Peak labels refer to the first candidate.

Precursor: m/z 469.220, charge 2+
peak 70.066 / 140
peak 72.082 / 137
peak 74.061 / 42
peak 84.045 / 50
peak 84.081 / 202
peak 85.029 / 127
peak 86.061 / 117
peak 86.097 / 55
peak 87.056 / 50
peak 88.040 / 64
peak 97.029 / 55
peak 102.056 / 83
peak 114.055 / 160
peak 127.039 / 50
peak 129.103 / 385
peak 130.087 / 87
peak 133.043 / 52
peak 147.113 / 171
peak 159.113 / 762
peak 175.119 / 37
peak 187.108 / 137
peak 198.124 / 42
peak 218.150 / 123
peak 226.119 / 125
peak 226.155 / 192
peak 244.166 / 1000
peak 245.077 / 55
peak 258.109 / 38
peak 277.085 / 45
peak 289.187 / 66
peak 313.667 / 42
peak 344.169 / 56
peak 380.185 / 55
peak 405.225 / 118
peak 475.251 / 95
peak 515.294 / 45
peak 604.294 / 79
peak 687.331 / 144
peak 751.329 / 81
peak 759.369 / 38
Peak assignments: y_1 +K = 147.113 | y_2 +A = 218.150 | y_3 +A = 289.187 | y_5 +GE = 475.251 | y_6 +E = 604.294 | y_7 +M(ox) = 751.329 | b_2 +SV = 187.108 | y_1-H2O = 129.103 | y_1-NH3 = 130.087 | y_7-CH4SO = 687.331 | a_2 = 159.113 | int. GEA = 258.109 | imm(V) = 72.082 | imm(E-H2O) = 84.045 | imm(K-NH3) = 84.081 | imm(E) = 102.056
Match: SVM(ox)EGEAAK
Estimated probability: 99%
Also possible: none in contention
Mods: oxidation on M3
Calculated monoisotopic mass: 936.4222 Da
Observed mass: 936.425 Da
Stretches of unproven order: S1-V2, G5-E6

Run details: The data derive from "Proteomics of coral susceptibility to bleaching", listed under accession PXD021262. The sample: organism: Montipora capitata; material: coral tissue and skeletal matrix. Proteolysis: trypsin. Note that the data were acquired on Q Exactive with HCD fragmentation.